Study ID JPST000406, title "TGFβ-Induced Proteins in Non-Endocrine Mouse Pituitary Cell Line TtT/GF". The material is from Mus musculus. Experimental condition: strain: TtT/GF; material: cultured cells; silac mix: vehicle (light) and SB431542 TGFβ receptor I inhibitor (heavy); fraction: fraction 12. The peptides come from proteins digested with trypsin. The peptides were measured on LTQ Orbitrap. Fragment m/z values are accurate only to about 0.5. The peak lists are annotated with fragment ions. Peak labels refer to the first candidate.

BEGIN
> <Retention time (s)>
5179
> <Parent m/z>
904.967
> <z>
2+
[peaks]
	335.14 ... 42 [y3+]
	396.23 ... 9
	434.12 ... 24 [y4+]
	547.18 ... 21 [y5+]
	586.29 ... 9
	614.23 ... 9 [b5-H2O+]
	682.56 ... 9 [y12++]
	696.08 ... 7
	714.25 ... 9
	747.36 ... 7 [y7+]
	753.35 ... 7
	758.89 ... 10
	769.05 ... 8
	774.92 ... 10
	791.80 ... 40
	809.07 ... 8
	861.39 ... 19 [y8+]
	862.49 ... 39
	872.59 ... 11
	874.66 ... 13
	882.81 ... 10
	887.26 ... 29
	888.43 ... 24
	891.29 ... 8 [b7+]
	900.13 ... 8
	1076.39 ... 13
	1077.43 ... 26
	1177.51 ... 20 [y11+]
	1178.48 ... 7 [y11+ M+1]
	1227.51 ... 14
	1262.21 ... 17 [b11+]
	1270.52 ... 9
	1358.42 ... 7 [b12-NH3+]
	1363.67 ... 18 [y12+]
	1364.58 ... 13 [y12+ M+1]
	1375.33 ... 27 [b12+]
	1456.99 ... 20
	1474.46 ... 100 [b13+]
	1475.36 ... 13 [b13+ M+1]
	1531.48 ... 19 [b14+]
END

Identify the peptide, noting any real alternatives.
AFQVWC[+57.0215]VGNEALVGPR[+6.0201] (confident)

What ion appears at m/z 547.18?
m/z 547.18 is identified as y5+, representing the last 5 residues (LVGPR), charge 1+.